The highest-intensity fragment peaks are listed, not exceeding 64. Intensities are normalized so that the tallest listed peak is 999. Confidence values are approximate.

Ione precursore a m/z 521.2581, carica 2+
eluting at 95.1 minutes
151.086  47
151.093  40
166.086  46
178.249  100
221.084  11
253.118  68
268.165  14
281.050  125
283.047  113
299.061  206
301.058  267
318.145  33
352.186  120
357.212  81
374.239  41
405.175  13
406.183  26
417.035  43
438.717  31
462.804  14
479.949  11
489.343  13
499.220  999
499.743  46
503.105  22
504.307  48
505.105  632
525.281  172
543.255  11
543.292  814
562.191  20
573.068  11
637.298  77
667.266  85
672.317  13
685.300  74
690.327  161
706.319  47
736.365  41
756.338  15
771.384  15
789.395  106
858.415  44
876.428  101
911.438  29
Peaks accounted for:
  499.220 y4
  543.292 b5
  525.281 b5-H2O
  690.327 b6
  352.186 y3
  789.395 b7
  876.428 b8
  357.212 b4
  685.300 y5
  253.118 y2
  166.086 y1
  858.415 b8-H2O
  756.338 y6
  771.384 b7-H2O
  268.165 b3-H2O
  672.317 b6-H2O
Best match: ATIAWM[+15.9949]VSF
Conf.: 99%
Mods: oxidation on M6
Molecular formula: C49H72N10O13S
Precursor error: +1.5 ppm
Intensity explained: 56%
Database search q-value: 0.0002
Source protein: Glioma pathogenesis-related protein 1 (GLIPR1, P48060)
Taxon: Homo sapiens
Neutral mass: 1040.502 Da
Stretches of unproven order: A1-I3

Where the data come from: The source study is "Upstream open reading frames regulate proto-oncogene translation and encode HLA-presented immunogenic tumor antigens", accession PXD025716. organism=Homo sapiens. Conditions of this sample: material: CD34-enriched hematopoietic progenitor cells from mobilized blood; clinical group: benign (no hematological malignancy); extract: HLA class I peptides (W6/32 immunoaffinity); method: nano-LC-MS/MS, Orbitrap Fusion Lumos, CID, positive. Proteolytic digestion was not part of the sample preparation. These are CID spectra.